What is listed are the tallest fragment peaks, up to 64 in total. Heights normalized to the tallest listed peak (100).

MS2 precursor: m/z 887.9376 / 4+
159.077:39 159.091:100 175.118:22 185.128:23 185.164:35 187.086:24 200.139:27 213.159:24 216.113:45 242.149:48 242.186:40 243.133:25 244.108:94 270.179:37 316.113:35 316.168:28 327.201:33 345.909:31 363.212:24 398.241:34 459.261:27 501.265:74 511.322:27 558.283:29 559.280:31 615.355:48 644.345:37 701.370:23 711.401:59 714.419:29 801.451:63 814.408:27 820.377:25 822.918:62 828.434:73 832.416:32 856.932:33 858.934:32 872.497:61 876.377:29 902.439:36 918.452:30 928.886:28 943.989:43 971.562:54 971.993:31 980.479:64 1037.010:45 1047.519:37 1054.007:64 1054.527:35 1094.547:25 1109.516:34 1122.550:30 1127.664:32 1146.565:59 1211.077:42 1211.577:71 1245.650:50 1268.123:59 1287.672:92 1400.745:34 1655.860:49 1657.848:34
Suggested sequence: GWLETLMALIGEQFDEADEIC[+57.0215]GVVASVRPQSK (90%)
Elemental formula: C155H246N40O51S2
Matched intensity: 47%
From protein: Eukaryotic translation initiation factor isoform 4E (EIF(ISO)4E, O04663)
Neutral mass: 3547.721 Da
Order not fixed by the main ion series: G1-W2, L3-A8, G11-Q13, D15-A17, D18-E19, G22-V23, P29-K32
What each peak is:
159.077 39 unknown
159.091 100 immonium W
175.118 22 unknown
185.128 23 unknown
185.164 35 unknown
187.086 24 unknown
200.139 27 unknown
213.159 24 unknown
216.113 45 a2
242.149 48 unknown
242.186 40 unknown
243.133 25 unknown
244.108 94 b2
270.179 37 VVA internal
316.113 35 DEA internal
316.168 28 LMA internal
327.201 33 GVVA internal
345.909 31 unknown
363.212 24 unknown
398.241 34 unknown
459.261 27 y4
501.265 74 unknown
511.322 27 unknown
558.283 29 unknown
559.280 31 unknown
615.355 48 y5
644.345 37 y12^2+
701.370 23 unknown
711.401 59 unknown
714.419 29 y6
801.451 63 y7
814.408 27 y15-NH3^2+
820.377 25 unknown
822.918 62 y15^2+
828.434 73 unknown
832.416 32 unknown
856.932 33 unknown
858.934 32 unknown
872.497 61 y8
876.377 29 unknown
902.439 36 b8
918.452 30 unknown
928.886 28 unknown
943.989 43 unknown
971.562 54 y9
971.993 31 unknown
980.479 64 y18^2+
1037.010 45 unknown
1047.519 37 unknown
1054.007 64 y19^2+
1054.527 35 unknown
1094.547 25 unknown
1109.516 34 y20-NH3^2+
1122.550 30 unknown
1127.664 32 y11
1146.565 59 unknown
1211.077 42 y22^2+
1211.577 71 y22^2+ isotope
1245.650 50 unknown
1268.123 59 unknown
1287.672 92 y12
1400.745 34 y13
1655.860 49 unknown
1657.848 34 unknown

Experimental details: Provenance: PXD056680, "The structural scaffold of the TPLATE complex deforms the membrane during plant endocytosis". Sample species: Arabidopsis thaliana. Digestion of the proteins employed trypsin.